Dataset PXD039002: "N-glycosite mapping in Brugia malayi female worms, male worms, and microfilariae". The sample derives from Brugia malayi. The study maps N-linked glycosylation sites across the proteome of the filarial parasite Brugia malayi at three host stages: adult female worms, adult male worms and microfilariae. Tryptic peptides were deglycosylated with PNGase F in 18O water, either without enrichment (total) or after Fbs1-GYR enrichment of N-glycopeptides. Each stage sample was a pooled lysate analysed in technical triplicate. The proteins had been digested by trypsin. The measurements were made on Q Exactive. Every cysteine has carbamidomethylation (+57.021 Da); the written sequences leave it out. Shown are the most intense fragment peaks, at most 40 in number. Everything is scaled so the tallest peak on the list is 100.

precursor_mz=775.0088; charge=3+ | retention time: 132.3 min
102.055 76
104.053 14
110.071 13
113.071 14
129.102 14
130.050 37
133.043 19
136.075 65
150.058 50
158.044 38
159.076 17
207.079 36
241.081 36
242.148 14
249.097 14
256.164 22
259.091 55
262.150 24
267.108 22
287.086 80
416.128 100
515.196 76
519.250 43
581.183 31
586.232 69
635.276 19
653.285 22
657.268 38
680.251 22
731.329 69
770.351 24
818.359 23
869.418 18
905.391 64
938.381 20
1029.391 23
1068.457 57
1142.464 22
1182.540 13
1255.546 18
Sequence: EHTEGVTDCIIYSSPDAGESR
How sure: 99%
Chemical formula: C95H147N27O39S; Calculated monoisotopic mass: 2322.0070 Da; Mass error: -1.1 ppm; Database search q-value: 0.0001; Organism: Brugia malayi; Neutral mass: 2322.005 Da
Annotated peaks:
a1	102.055
Imm-H	110.071
Imm-C(cam)	133.043
Imm-Y	136.075
b2-H2O	249.097
y2	262.150
b2	267.108
b9++	515.196
y5	519.250
b6-H2O	635.276
b6	653.285
y7	731.329
y8	818.359
y9	905.391
b9	1029.391
y10	1068.457
b10	1142.464
b11	1255.546